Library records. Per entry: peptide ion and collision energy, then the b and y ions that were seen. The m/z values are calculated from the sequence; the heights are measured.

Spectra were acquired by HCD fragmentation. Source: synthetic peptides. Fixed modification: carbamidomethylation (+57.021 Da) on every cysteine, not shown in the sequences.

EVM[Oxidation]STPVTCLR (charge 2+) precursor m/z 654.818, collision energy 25
175.119 17 y1
229.118 59 b2
288.203 14 y2
373.205 29 y6^2
376.154 73 b3
423.729 12 y7^2
448.234 34 y3
463.186 17 b4
540.762 91 y9^2
549.281 92 y4
564.233 24 b5
590.297 11 y10^2
648.350 18 y5
745.403 999 y6
760.355 2 b7
846.450 84 y7
861.402 1 b8
933.482 181 y8
1021.433 1 b9
1080.518 52 y9

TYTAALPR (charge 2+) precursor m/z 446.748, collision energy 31
175.119 86 y1
265.118 199 b2
272.172 95 y2
314.692 23 y6^2
366.166 30 b3
385.256 83 y3
456.293 295 y4
527.330 335 y5
628.378 999 y6
791.441 39 y7

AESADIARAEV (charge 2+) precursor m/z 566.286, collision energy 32
118.086 45 y1
201.087 508 b2
247.129 8 y2
288.119 118 b3
359.156 9 b4
407.706 7 b8^2
474.183 38 b5
474.267 99 y4
545.304 442 y5
658.388 400 y6
773.415 591 y7
814.405 130 b8
844.452 282 y8
885.442 24 b9
931.484 999 y9
1014.485 48 b10
1060.527 20 y10

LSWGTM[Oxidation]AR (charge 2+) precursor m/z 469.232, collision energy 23
175.119 12 y1
201.123 275 b2
246.156 19 y2
369.174 999 y6^2
387.203 20 b3
393.191 32 y3
412.690 166 y7^2
444.224 21 b4
494.239 99 y4
545.272 1 b5
551.261 613 y5
692.307 1 b6
737.340 543 y6
824.372 277 y7

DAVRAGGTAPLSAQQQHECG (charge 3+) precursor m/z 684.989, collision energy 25
187.071 13 b2
236.070 79 y2
364.688 18 b8^2
365.113 14 y3
379.648 30 y6^2
400.206 109 b9^2
442.241 15 b4
443.677 57 y7^2
448.733 341 b10^2
479.196 46 y8^2
502.171 126 y4
505.275 132 b11^2
522.712 110 y9^2
548.791 129 b12^2
570.299 20 b6
584.309 30 b13^2
627.321 14 b7
627.780 537 y11^2
630.230 112 y5
648.339 55 b14^2
663.299 16 y12^2
712.368 57 b15^2
728.369 102 b8
758.289 167 y6
776.397 45 b16^2
799.406 999 b9
844.927 25 b17^2
886.347 201 y7
909.448 143 b18^2
957.384 144 y8
1009.543 198 b11
1044.416 246 y9
1096.575 79 b12
1157.500 31 y10
1167.612 53 b13
1254.553 40 y11
1295.670 26 b14

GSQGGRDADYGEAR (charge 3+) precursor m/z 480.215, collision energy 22
145.061 132 b2
246.156 43 y2
273.119 43 b3
298.145 58 y5^2
375.199 27 y3
422.681 72 b9^2
555.252 122 y10^2
583.763 999 y11^2
595.283 94 y5
647.792 331 y12^2
844.354 54 b9

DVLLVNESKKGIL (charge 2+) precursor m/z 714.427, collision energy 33
132.102 22 y1
215.103 865 b2
245.186 23 y2
302.207 3 y3
328.187 999 b3
387.740 2 y7^2
430.302 119 y4
441.271 219 b4
444.761 41 y8^2
494.295 61 y9^2
499.779 2 b9^2
540.339 21 b5
550.837 71 y10^2
558.397 35 y5
592.338 11 b11^2
607.379 51 y11^2
645.429 53 y6
648.880 4 b12^2
654.382 4 b6
656.914 6 y12^2
774.472 29 y7
783.425 6 b7
888.515 113 y8
987.583 102 y9
998.552 5 b9
1100.667 37 y10
1126.647 3 b10
1183.668 2 b11
1213.751 2 y11